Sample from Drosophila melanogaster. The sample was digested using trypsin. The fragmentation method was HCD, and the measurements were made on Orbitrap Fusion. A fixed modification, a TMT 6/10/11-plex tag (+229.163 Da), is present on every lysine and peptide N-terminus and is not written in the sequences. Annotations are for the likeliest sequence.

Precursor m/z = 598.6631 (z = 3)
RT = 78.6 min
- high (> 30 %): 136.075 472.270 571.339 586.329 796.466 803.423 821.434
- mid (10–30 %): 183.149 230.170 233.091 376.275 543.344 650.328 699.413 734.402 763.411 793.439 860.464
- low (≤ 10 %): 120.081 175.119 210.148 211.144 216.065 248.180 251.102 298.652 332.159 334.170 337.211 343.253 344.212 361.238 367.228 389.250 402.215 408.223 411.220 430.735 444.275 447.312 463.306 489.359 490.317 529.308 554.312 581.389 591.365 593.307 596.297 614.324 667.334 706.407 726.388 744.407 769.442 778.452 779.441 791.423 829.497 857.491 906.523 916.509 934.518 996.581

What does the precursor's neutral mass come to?
1792.967 Da, where the mass equals 3 times (m/z − 1.00728).

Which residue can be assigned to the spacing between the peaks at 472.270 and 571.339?
Gap of 99.069 observed, consistent with residue mass 99.068 for valine (V).

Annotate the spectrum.
175.119 (y1), 389.250 (y3), 593.307 (y5), 650.328 (y6), 763.411 (y7), 860.464 (y8), 430.735 (y8²⁺), 344.212 (b2), 472.270 (b3), 571.339 (b4), 734.402 (b5), 821.434 (b6), 934.518 (b7), 529.308 (y5-CH4SO), 586.329 (y6-CH4SO), 699.413 (y7-CH4SO), 796.466 (y8-CH4SO), 996.581 (y10-CH4SO), 554.312 (b4-NH3), 803.423 (b6-H2O), 916.509 (b7-H2O), 444.275 (a3), 543.344 (a4), 706.407 (a5), 793.439 (a6), 906.523 (a7), 183.149 (internal IP-CO), 211.144 (internal IP), 233.091 (internal YS-H2O), 251.102 (internal YS), 136.075 (imm. Y), 230.170 (cleaved tag)

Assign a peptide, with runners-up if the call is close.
{"GGQVYSIPLGGM[Oxidation]LTR": "99%"}

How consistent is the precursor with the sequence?
Using the theoretical m/z of 598.6642, one obtains an error of -1.9 ppm.

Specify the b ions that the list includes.
b2, b3, b4, b5, b6 and b7.

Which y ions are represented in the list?
y1, y3, y5, y6, y7 and y8.